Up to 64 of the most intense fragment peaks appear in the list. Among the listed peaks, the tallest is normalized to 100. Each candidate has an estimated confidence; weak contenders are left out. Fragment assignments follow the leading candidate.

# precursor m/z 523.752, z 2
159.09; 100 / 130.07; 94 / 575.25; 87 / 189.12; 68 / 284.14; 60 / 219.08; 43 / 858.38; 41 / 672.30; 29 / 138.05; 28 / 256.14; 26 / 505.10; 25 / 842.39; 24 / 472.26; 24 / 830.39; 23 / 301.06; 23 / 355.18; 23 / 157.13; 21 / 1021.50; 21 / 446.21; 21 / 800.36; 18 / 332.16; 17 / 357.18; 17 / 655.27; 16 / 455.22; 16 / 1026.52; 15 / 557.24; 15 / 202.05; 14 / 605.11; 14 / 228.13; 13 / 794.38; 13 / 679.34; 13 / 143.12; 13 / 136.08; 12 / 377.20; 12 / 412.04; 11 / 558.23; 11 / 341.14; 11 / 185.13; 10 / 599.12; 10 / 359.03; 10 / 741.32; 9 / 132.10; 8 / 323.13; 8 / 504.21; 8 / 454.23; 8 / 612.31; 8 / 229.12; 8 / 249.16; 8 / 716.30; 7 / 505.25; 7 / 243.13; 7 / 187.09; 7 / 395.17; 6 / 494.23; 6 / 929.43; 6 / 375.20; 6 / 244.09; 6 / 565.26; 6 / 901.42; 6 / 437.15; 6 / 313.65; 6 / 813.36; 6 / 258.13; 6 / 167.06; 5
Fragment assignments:
y2 189.12
y3 375.20
y4 472.26
b2 219.08
b3 332.16
b4 446.21
b5 575.25
b6 672.30
b7 858.38
b8 929.43
b5-H2O 557.24
b5-NH3 558.23
b6-NH3 655.27
a7 830.39
a8 901.42
internal NEP-H2O 323.13
internal NEP 341.14
internal PWA 355.18
internal LNE 357.18
internal LNEP 454.23
internal M(ox)LNE 504.21
imm W 159.09
Candidate sequences: {"AM(ox)LNEPWAV": "99%"}
Modifications: oxidation on M2 | Chemical formula: C47H71N11O14S | Theoretical neutral mass: 1045.4903 Da | Share of listed intensity explained: 48% | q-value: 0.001 | Protein: E3 ubiquitin-protein ligase RNF31 (RNF31, Q96EP0) | Position in protein: 310-318 | Measured neutral mass: 1045.489 Da | Order not fixed by the main ion series: A1-M2

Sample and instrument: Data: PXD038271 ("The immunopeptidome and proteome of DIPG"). Species sampled: Homo sapiens. Sample conditions: strain: SU-DIPG43; material: cultured cells; health: diffuse intrinsic pontine glioma; medium: tumor stem medium; extract: HLA-A2 peptide pull-down (BB7.2); method: Q Exactive Plus, nanoLC-MS/MS DDA. Protease treatment was omitted before the peptides were measured.